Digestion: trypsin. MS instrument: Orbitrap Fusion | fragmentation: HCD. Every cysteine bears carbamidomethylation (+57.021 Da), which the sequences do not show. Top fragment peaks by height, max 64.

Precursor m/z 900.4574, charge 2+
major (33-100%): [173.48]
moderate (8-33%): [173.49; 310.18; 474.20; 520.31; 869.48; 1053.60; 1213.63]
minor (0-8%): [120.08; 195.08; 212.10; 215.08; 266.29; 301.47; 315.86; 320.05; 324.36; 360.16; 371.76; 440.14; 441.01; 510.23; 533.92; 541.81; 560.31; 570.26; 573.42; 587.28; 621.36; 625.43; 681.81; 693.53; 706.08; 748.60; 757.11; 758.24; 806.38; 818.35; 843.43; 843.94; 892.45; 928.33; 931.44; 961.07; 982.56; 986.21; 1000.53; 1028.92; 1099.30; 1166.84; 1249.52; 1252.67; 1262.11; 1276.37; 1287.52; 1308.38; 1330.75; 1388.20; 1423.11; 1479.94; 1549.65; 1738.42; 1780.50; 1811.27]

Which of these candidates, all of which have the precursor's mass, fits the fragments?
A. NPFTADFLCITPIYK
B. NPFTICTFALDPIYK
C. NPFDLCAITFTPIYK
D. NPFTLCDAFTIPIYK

C.

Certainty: 99%
Peak labels: 120.08 imm(F), 195.08 b2-NH3, 212.10 b2, 310.18 y2, 360.16 int. PFD, 474.20 b4, 520.31 y4, 570.26 b5-NH3, 587.28 b5, 621.36 y5, 818.35 b7, 843.43 y14²⁺, 843.94 y14²⁺ iso1, 869.48 y7, 931.44 b8, 982.56 y8, 1053.60 y9, 1213.63 y10